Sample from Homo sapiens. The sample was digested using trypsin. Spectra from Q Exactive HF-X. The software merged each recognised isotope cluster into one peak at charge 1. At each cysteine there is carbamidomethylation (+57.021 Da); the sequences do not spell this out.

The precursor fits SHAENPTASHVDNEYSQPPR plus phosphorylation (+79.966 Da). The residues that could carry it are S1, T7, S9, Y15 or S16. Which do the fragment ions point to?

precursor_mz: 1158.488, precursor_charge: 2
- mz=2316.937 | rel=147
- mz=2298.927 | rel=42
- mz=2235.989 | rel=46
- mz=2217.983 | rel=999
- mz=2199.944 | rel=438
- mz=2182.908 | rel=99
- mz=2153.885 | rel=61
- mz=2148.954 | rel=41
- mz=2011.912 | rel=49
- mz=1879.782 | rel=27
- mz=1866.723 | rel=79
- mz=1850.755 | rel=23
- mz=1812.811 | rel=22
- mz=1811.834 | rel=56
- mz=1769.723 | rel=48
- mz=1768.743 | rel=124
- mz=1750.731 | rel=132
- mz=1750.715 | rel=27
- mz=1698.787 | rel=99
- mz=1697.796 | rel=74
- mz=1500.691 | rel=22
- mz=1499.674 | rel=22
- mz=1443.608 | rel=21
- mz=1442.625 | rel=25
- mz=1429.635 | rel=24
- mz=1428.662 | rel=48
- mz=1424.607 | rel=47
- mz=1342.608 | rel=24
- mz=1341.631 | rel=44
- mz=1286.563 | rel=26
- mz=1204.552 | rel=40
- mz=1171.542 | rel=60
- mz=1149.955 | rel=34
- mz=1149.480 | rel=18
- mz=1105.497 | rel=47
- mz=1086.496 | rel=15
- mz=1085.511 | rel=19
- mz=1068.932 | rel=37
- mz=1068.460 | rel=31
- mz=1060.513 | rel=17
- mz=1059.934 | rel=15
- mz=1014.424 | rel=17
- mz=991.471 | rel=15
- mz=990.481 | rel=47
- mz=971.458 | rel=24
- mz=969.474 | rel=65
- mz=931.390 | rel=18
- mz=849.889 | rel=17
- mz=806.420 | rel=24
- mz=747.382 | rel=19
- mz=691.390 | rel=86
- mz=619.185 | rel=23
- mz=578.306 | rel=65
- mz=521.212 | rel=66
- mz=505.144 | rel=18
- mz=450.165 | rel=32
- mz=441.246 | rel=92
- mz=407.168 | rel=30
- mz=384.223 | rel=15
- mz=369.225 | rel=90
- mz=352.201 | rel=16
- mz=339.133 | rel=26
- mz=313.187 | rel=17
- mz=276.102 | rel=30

Position of the modification: S1. Written out: S(ph)HAENPTASHVDNEYSQPPR. y15 at 1697.796, y16 at 1811.834 and y18 at 2011.912 can be matched with the modification on S1, but not with it on T7. Agreement with y15 at 1697.796, y16 at 1811.834 and y18 at 2011.912 is found for S1 but not for S9. The ions y15 at 1697.796, y16 at 1811.834 and y18 at 2011.912 fit S1 and not Y15.

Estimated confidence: 99%
Peak labels:
| m/z | ion |
|---|---|
| 352.201 | y3-NH3 |
| 369.225 | y3 |
| 407.168 | b4-H3PO4 |
| 505.144 | b4 |
| 521.212 | b5-H3PO4 |
| 619.185 | b5 |
| 747.382 | y6 |
| 990.481 | y8 |
| 1014.424 | b10-H3PO4 |
| 1105.497 | y9 |
| 1149.480 | parent-H2O^2+ |
| 1149.955 | parent-NH3^2+ |
| 1204.552 | y10 |
| 1341.631 | y11 |
| 1428.662 | y12 |
| 1499.674 | y13 |
| 1697.796 | y15 |
| 1698.787 | y15 M+1 |
| 1811.834 | y16 |
| 2011.912 | y18 |
| 2148.954 | y19 |